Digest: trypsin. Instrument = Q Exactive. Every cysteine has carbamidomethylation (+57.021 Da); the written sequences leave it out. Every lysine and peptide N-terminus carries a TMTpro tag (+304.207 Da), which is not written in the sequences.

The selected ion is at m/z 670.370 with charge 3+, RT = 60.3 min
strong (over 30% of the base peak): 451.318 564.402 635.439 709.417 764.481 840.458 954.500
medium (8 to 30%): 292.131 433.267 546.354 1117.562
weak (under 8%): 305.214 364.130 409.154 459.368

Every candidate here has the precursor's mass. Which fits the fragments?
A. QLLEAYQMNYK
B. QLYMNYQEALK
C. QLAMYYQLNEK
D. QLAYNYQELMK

Result: B, QLYMNYQEALK. b and y ions that find a matching peak: 3 for A, 10 for B, 3 for C and 3 for D.

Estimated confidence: very strong
Fragment matches: y1 at 451.32 | y2 at 564.40 | y3 at 635.44 | y4 at 764.48 | b1 at 433.27 | b2 at 546.35 | b3 at 709.42 | b4 at 840.46 | b5 at 954.50 | b6 at 1117.56 | YMN internal at 409.15 | tag ion at 305.21